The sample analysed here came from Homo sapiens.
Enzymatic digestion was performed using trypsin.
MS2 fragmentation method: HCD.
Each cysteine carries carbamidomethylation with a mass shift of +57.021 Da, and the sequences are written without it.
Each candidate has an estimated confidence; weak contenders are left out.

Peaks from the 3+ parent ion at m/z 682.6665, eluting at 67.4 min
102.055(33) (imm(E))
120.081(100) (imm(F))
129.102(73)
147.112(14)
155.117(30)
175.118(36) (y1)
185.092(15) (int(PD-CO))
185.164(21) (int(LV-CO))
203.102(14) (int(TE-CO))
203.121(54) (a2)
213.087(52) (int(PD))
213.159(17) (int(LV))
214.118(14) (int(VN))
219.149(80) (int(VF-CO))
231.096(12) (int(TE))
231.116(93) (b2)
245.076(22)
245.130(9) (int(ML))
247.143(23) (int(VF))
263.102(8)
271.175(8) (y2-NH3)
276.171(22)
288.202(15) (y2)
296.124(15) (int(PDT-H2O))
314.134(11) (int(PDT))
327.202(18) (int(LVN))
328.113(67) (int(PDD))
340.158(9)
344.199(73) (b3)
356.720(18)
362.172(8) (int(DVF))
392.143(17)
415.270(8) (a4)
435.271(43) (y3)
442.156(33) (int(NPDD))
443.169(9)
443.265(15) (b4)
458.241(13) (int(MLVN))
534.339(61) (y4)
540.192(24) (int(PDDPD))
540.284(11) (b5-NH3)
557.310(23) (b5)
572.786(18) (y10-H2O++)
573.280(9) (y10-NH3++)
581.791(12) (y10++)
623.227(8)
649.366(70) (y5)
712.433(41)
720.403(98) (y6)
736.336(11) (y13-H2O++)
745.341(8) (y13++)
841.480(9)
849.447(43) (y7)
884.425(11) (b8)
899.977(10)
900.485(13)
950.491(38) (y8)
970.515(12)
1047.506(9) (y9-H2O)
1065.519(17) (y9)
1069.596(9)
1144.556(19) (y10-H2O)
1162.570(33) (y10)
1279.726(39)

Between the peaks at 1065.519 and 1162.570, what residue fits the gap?
For a gap of 97.051, the match is proline (P), with residue mass 97.053.

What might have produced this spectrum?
{"VMLVNPDDPDTEADVFLR": "very strong"}

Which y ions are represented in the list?
y1, y2, y3, y4, y5, y6, y7, y8, y9, y10 and y13.

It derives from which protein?
Cilia- and flagella-associated protein 161 (CFAP161, Q6P656), residues 70 to 87.

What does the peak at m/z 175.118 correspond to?
Peak m/z 175.118 -> y1: the last residue (R), charge 1+.

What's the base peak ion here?
m/z 120.081 is labelled imm(F), which refers to the immonium ion of phenylalanine.